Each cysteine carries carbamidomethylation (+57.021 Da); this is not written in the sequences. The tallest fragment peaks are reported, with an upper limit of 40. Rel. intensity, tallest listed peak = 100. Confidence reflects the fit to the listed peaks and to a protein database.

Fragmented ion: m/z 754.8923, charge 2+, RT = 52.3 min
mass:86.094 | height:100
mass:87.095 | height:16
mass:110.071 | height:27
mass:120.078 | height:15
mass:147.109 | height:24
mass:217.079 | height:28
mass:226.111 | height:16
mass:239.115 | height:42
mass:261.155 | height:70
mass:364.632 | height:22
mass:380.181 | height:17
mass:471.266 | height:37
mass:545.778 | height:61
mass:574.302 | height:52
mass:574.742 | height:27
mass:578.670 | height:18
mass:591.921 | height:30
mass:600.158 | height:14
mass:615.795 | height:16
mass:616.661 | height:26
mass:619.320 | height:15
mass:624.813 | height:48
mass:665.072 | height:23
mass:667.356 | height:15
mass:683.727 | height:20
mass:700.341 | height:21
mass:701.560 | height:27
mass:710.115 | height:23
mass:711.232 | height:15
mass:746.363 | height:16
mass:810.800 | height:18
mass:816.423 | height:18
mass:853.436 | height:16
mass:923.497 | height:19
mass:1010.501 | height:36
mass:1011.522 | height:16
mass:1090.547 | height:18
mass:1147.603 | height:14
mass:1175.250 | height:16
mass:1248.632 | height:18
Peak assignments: 86.094 [Imm-L/I], 110.071 [Imm-H], 261.155 [b2], 574.302 [y10^2], 624.813 [b11^2], 667.356 [b6-18], 746.363 [p-17^2], 923.497 [y8], 1010.501 [y9], 1248.632 [b11]
Suggested sequence: FITHSVSFSEINK
Assignment confidence: 0.90
Modifications: none | Molecular formula: C69H105N17O21 | Calculated monoisotopic mass: 1507.7671 Da | Intensity explained: 37% | Bond coverage: 5 of 12 | Neutral mass: 1507.770 Da

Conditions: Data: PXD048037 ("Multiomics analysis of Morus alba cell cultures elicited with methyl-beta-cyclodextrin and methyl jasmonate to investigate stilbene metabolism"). Material from Morus alba was analysed. Recorded for this sample: material: suspension culture cells; extract: total protein, phenol extraction, tryptic digest. enzyme=trypsin. Which instrument and fragmentation? 6550 iFunnel Q-TOF LC/MS and CID.